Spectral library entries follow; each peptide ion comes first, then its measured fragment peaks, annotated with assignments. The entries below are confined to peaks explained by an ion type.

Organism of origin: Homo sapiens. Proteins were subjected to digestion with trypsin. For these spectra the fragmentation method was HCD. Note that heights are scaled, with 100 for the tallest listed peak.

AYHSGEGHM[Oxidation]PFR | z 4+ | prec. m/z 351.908
566.274 11 "y4"
517.229 22 "y9²⁺"
502.277 38 "y4-CH4SO"
485.232 57 "y9-CH4SO²⁺"
445.199 12 "y7²⁺"
419.241 74 "y3"
390.841 38 "y10³⁺"
380.681 7 "y6²⁺"
348.684 10 "y6-CH4SO²⁺"
301.129 58 "YH internal"
273.135 21 "YH-CO internal"
175.119 24 "y1"
136.076 38 "imm. Y"
120.081 16 "imm. F"
110.072 100 "imm. H"
102.056 8 "imm. E"
Probability correct: 99%

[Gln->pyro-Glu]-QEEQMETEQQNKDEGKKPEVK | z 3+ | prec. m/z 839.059
1135.495 20 "b19²⁺"
1009.494 64 "y17²⁺"
943.973 82 "y16²⁺"
934.968 24 "y16-H2O²⁺"
879.452 73 "y15²⁺"
870.935 16 "y15-NH3²⁺"
833.384 49 "prec-NH3³⁺"
833.052 23 "prec-H2O³⁺"
828.929 23 "y14²⁺"
764.407 16 "y13²⁺"
755.896 14 "y13-NH3²⁺"
629.221 23 "b5"
498.181 100 "b4"
480.171 13 "b4-H2O"
472.275 40 "y4"
457.768 17 "y8²⁺"
387.150 32 "EEQ internal"
370.123 39 "b3"
258.108 35 "EQ internal"
246.180 48 "y2"
241.081 40 "b2"
240.097 22 "EQ-H2O internal"
213.086 12 "a2"
147.112 25 "y1"
129.102 35 "y1-H2O"
102.055 25 "imm. E"
101.071 14 "imm. Q"
Probability correct: 99%

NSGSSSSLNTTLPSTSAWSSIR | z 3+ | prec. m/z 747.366
1204.630 6 "y11"
1131.522 4 "b12-H2O"
1091.550 100 "y10"
1073.539 6 "y10-H2O"
1018.444 11 "b11-H2O"
994.497 13 "y9"
907.464 11 "y8"
806.418 13 "y7"
719.390 11 "y6"
648.348 18 "y5"
546.277 29 "y10²⁺"
537.271 4 "y10-H2O²⁺"
462.269 10 "y4"
445.228 4 "y8-H2O²⁺"
346.136 5 "b4"
274.121 7 "WS internal"
202.082 17 "b2"
185.092 10 "PS internal"
175.119 7 "y1"
174.087 9 "a2"
167.081 4 "PS-H2O internal"
159.092 6 "imm. W"
157.097 6 "PS-CO internal"
Probability correct: 99%

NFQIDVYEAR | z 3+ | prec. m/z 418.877
752.360 12 "y6"
637.333 24 "y5"
618.290 10 "b5"
538.264 100 "y4"
503.266 11 "b4"
390.178 46 "b3"
375.200 81 "y3"
373.151 9 "b3-NH3"
358.176 6 "y3-NH3"
357.180 41 "QID internal"
293.115 8 "YE internal"
276.136 9 "FQ internal"
269.636 8 "y4²⁺"
265.119 10 "YE-CO internal"
262.120 14 "b2"
246.157 73 "y2"
234.125 20 "a2"
229.133 8 "y2-NH3"
175.120 33 "y1"
158.093 10 "y1-NH3"
136.076 86 "imm. Y"
120.081 22 "imm. F"
Probability correct: 99%

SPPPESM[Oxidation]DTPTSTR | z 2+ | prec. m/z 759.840
1334.588 49 "y12"
1270.591 20 "y12-CH4SO"
1237.538 21 "y11"
1173.540 13 "y11-CH4SO"
1011.434 6 "y9"
947.435 4 "y9-CH4SO"
857.331 3 "b8"
777.373 3 "y7"
727.843 7 "prec-CH4SO²⁺"
716.325 24 "y13²⁺"
684.322 7 "y13-CH4SO²⁺"
673.249 4 "PPESM[Oxidation]D internal"
667.797 100 "y12²⁺"
662.347 18 "y6"
658.788 4 "y12-H2O²⁺"
635.797 46 "y12-CH4SO²⁺"
619.270 12 "y11²⁺"
587.269 4 "y11-CH4SO²⁺"
561.300 10 "y5"
508.237 3 "b5"
480.246 1 "a5"
282.144 15 "b3"
264.134 8 "b3-H2O"
227.102 2 "PE internal"
199.107 2 "TP internal"
195.112 6 "PP internal"
185.092 51 "b2"
175.119 5 "y1"
157.097 86 "a2"
Probability correct: 99%